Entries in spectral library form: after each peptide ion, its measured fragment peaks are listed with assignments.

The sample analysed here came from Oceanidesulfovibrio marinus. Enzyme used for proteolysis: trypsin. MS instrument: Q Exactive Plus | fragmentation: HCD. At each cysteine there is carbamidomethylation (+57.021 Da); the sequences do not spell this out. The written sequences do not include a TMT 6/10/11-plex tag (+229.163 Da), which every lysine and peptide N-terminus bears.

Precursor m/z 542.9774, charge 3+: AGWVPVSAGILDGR
120.081|10
159.092|12 imm(W)
169.133|45 internal VP-CO
175.119|16 y1
197.128|22 internal VP
198.076|32
230.170|12 whole tag
232.140|55 y2
243.134|10
266.150|19 internal PVS-H2O
284.160|11 internal PVS
307.694|6
308.195|10
311.159|11
313.176|7
327.068|11
328.079|16
347.167|9 y3
358.228|10 b2
376.275|9
415.123|9
430.286|9
444.266|12
460.251|17 y4
516.312|17 a3
532.288|19
536.626|8
556.301|7
573.332|7 y5
615.382|14 a4
630.357|37 y6
643.376|100 b4
675.328|10
686.393|7
701.394|12 y7
774.403|9
788.426|53 y8
799.488|8
887.493|11 y9
984.546|14 y10
Estimated confidence: 0.99

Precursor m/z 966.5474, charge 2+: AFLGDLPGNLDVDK
107.391|9
107.447|8
199.107|11
227.102|29
230.170|57 whole tag
273.212|8 a1
301.207|31 b1
340.186|14
376.275|90 y1
411.223|9
420.279|6 a2
448.275|29 b2
459.313|7
491.301|12 y2
561.359|25 b3
590.370|36 y3
618.380|7 b4
705.402|13 y4
728.487|19
733.407|100 b5
818.489|7
846.491|38 b6
935.031|13
946.507|60
946.841|43
957.541|7 p-H2O++
958.040|13 p-H2O++ isotope
979.472|12
989.543|7 y7
1086.598|48 y8
1152.591|6
1157.604|7
1199.681|31 y9
1205.615|8
1206.612|8
1314.718|8 y10
1342.716|11 b11
1371.730|11 y11
1556.814|10 b13
1774.955|12
Estimated confidence: 0.99

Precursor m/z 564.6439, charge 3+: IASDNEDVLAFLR
102.055|27 imm(E)
120.081|25 imm(F)
157.133|8 internal LA-CO
175.119|35 y1
185.055|5
185.128|7 internal LA
187.107|9
227.066|6 internal ED-H2O
229.154|8
230.170|14 whole tag
244.092|6 internal NE
245.076|6 internal ED
271.176|12 y2-NH3
288.202|9 y2
301.196|13
315.259|6 a1
332.196|6 internal LAF
343.254|20 b1
376.275|14
377.237|7
414.291|37 b2
418.243|6 y3-NH3
430.221|7
433.295|10
435.271|36 y3
473.328|7 a3
479.221|9
501.323|25 b3
504.334|8
506.308|85 y4
601.387|29
616.350|45 b4
619.392|100 y5
718.461|28 y6
730.392|36 b5
833.486|33 y7
859.432|8 b6
957.436|11 b7-NH3
974.462|54 b7
1073.533|10 b8
Estimated confidence: 0.99

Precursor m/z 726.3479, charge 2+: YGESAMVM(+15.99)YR
110.072|2
136.076|2 imm(Y)
158.092|1 y1-NH3
159.100|2
175.119|6 y1
230.170|13 whole tag
248.181|2
299.061|2
321.155|3 y2-NH3
338.182|1 y2
343.253|1
359.239|1
365.238|2 a1
376.275|4
393.233|3 b1
404.192|2
414.292|1
473.329|3
485.328|2
579.297|3 b3
693.846|5
694.347|100 p-CH4SO++
697.410|2
698.402|1
717.912|1
718.834|2
737.367|3 b5
765.398|2
809.396|1 y7-CH4SO
868.406|4 b6
939.479|3 a7
967.474|2 b7
995.461|3 y9-CH4SO
1050.509|2 b8-CH4SO
1158.529|1
1229.556|1
1230.563|3
1233.572|2
1294.704|2
1296.715|1
Estimated confidence: 0.99

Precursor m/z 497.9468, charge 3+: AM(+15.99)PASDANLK
136.076|10
158.092|17
159.091|12
169.097|7
175.086|34
175.119|49
200.066|7
224.625|18
230.170|65 whole tag
288.202|30
294.672|7
301.207|6 b1
308.670|10
352.186|7
371.221|7
375.234|8
376.275|100 y1
380.713|12
404.225|16
422.133|6
430.285|8
447.312|74
448.242|58 b2
460.204|17
465.283|21
465.313|43
466.310|7
473.328|32
489.359|19 y2
509.205|7
558.344|10
576.355|49
591.333|10
603.402|13 y3
621.344|9
642.365|10
708.376|14
818.391|10 b6
837.439|14
838.439|15
Estimated confidence: 0.99